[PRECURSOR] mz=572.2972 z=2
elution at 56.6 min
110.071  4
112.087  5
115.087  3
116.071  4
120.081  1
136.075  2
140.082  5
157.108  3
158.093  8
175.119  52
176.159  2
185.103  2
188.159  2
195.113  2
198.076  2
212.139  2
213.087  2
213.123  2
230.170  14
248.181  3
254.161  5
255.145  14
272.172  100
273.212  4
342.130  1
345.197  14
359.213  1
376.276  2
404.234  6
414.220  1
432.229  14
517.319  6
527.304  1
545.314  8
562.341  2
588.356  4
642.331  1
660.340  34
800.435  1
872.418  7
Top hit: (+229.16)-DSLDPDPR
Assignment confidence: confident, 99%
Alternatives: -
Chemical formula: C45[13C]4H79N12[15N]O18
Bonds covered: 6 of 7
Peak assignments:
- 175.119: y1+
- 272.172: y2+
- 345.197: b1+
- 432.229: b2+
- 545.314: b3+
- 660.340: b4+
- 872.418: b6+
- 157.108: y1-H2O+
- 158.093: y1-NH3+
- 254.161: y2-H2O+
- 255.145: y2-NH3+
- 414.220: b2-H2O+
- 527.304: b3-H2O+
- 642.331: b4-H2O+
- 404.234: a2+
- 517.319: a3+
- 213.087: DP internal
- 112.087: Imm-R-NH3
- 230.170: whole tag

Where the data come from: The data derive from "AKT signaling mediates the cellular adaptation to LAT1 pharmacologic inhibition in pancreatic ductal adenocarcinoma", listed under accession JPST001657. The sample was taken from Homo sapiens. Recorded for this sample: strain: MIA PaCa-2; material: cells. Protease for the digest: trypsin. Source instrument: Q Exactive.